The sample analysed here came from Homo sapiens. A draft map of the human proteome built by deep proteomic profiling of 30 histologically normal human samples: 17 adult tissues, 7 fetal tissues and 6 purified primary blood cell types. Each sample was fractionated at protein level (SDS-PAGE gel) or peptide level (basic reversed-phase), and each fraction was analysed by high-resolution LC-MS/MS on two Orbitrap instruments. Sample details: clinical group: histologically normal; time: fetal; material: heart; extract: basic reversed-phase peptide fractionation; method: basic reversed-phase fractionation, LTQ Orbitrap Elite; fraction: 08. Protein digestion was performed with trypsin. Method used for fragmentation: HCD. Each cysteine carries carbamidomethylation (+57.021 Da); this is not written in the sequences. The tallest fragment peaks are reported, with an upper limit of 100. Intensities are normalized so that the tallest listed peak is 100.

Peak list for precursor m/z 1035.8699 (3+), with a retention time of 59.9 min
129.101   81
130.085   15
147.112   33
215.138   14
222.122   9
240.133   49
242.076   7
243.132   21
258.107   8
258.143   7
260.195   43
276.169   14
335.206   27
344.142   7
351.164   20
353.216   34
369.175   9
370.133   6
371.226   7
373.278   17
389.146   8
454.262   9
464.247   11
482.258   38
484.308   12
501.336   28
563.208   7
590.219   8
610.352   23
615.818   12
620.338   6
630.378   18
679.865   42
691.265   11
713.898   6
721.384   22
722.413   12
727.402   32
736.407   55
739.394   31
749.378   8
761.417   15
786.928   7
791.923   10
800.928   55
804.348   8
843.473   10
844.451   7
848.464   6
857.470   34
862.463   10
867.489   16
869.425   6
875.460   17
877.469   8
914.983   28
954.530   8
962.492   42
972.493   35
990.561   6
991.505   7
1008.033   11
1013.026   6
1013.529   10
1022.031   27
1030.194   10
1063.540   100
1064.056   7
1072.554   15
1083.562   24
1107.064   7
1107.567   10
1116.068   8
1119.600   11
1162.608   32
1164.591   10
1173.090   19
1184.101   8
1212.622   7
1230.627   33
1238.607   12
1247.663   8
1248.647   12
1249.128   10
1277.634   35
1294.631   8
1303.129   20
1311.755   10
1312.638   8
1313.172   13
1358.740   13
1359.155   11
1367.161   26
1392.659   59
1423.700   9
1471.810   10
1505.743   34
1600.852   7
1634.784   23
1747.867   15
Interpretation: (pyro)-QKLEKEKSEFKLELDDVTSNMEQIIK (confidence 99%)
Molecular formula: C136H225N33O47S; Monoisotopic mass: 3104.5951 Da; Precursor error: -2.3 ppm; Matched intensity: 83%; Backbone bonds with an ion: 23 of 25; Precursor neutral mass: 3104.588 Da; Residues whose order the peaks leave open: Q1-K2, S8-E9
What each peak is: 1063.540 (y9), 129.101 (y1-H2O), 1392.659 (y12), 800.928 (b13 2+), 736.407 (b12 2+), 240.133 (b2), 260.195 (y2), 962.492 (y8), 679.865 (b11 2+), 482.258 (b4), 972.493 (b16 2+), 1277.634 (y11), 353.216 (b3), 857.470 (b14 2+), 1505.743 (y13), 1230.627 (b10), 147.112 (y1), 1162.608 (y10), 727.402 (b12-H2O 2+), 739.394 (b6), 914.983 (b15 2+), 501.336 (y4), 1022.031 (b17 2+), 335.206 (b3-H2O), 1367.161 (b23 2+), 1083.562 (b9), 610.352 (b5), 1634.784 (y14), 721.384 (b6-H2O), 243.132 (internal LE), 1303.129 (b22 2+), 1173.090 (b20 2+), 630.378 (y5), 373.278 (y3), 875.460 (y7), 867.489 (b7), 1072.554 (b18 2+), 130.085 (y1-NH3), 1747.867 (y15), 761.417 (y6), 276.169 (internal FK), 215.138 (internal LE-CO), 1238.607 (b21 2+), 615.818 (b10 2+), 484.308 (y4-NH3), 464.247 (b4-H2O), 1030.194 (precursor-NH3 3+), 1107.567 (b19-H2O 2+ M+1), 1471.810 (b12), 791.923 (b13-H2O 2+), 1013.529 (b17-H2O 2+ M+1), 1423.700 (b24 2+), 454.262 (a4), 222.122 (b2-H2O), 389.146 (internal MEQ), 1184.101 (y20 2+), 258.107 (internal EQ), 1116.068 (b19 2+), 258.143 (internal EK), 1600.852 (b13), 371.226 (internal KLE), 344.142 (internal LDD), 1212.622 (b10-H2O), 1107.064 (b19-H2O 2+), 848.464 (b14-H2O 2+), 1013.026 (b17-H2O 2+)